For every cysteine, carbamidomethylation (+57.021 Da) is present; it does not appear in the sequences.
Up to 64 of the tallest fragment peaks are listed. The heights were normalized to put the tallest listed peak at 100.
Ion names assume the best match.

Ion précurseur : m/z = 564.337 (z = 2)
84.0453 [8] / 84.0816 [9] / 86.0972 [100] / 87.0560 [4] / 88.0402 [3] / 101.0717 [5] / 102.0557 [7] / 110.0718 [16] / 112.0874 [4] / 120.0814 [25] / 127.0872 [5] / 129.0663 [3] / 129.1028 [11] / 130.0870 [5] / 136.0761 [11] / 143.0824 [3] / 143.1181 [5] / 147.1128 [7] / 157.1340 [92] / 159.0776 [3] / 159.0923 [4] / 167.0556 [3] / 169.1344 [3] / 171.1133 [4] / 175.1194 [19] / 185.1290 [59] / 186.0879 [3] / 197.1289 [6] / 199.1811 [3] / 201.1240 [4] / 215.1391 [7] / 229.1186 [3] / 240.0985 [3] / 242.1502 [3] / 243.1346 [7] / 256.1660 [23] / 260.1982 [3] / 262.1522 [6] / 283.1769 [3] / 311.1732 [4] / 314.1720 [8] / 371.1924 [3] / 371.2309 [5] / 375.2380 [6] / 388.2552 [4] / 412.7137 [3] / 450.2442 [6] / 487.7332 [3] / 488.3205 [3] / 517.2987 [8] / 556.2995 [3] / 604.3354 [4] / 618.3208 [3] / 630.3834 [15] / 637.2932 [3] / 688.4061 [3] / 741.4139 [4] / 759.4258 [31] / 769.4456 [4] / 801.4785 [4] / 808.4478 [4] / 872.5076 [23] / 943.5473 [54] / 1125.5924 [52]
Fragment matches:
- y1 +K, 147.1128
- y2 +L, 260.1982
- y3 +Q, 388.2552
- y4 +E, 517.2987
- y5 +L, 630.3834
- y6 +E, 759.4258
- y7 +L, 872.5076
- y8 +A, 943.5473
- b2 +AI, 185.1290
- b3 +A, 256.1660
- y1-18, 129.1028
- y1-17, 130.0870
- y3-17, 371.2309
- y6-18, 741.4139
- a2, 157.1340
- internal LE-28, 215.1391
- internal QL, 242.1502
- internal LE, 243.1346
- internal ALE, 314.1720
- internal LEQ, 371.1924
- imm. E-18, 84.0453
- imm. K-17, 84.0816
- imm. L/I, 86.0972
- imm. Q, 101.0717
- imm. E, 102.0557
Sequence: AIALELEQLK, 99%
Mods: none; Molecular formula: C51H90N12O16; Explained intensity: 67%; Bond coverage: 8 of 9; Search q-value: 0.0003; Residues whose order the peaks leave open: A1-I2

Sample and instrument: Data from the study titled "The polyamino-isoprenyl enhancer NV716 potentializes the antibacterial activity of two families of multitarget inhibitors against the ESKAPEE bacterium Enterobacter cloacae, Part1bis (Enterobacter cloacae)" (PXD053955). Sample: Enterobacter cloacae. The sample: strain: ATCC 23355; material: cell lysate; extract: streptavidin enrichment of click-labelled proteins. Proteins were subjected to digestion with trypsin. Measurements were performed with Q Exactive Plus as the instrument. These are deconvoluted peaks, so an ion of higher charge, the precursor included, can appear at its 1+ m/z.